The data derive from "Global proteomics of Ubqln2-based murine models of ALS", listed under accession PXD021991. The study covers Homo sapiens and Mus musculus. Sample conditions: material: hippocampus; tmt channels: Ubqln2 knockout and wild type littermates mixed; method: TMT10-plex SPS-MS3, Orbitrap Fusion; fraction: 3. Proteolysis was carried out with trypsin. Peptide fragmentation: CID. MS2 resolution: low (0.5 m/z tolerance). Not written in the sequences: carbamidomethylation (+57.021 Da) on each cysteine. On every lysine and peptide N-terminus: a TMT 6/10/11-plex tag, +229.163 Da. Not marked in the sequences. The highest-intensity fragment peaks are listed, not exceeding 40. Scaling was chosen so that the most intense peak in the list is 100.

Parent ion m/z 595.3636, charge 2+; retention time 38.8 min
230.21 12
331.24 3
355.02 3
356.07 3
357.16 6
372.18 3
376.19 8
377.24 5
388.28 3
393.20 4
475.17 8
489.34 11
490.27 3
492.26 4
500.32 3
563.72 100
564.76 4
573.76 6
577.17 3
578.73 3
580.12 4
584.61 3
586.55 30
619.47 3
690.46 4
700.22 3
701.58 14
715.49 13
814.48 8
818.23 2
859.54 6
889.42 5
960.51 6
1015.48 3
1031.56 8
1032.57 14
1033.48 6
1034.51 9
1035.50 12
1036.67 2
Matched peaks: 376.19 y1 +K; 489.34 y2 +L; 715.49 y4 +PE; 859.54 y6 +GS; 331.24 b1 +T; 388.28 b2 +G; 475.17 b3 +S; 701.58 b5 +PE; 814.48 b6 +L; 586.55 parent-H2O(2+); 490.27 y2 isotope
Best match: TGSPELK
P(correct): 0.80
Not ruled out: TGSPEIK, probability 0.15
Measured neutral mass: 1188.713 Da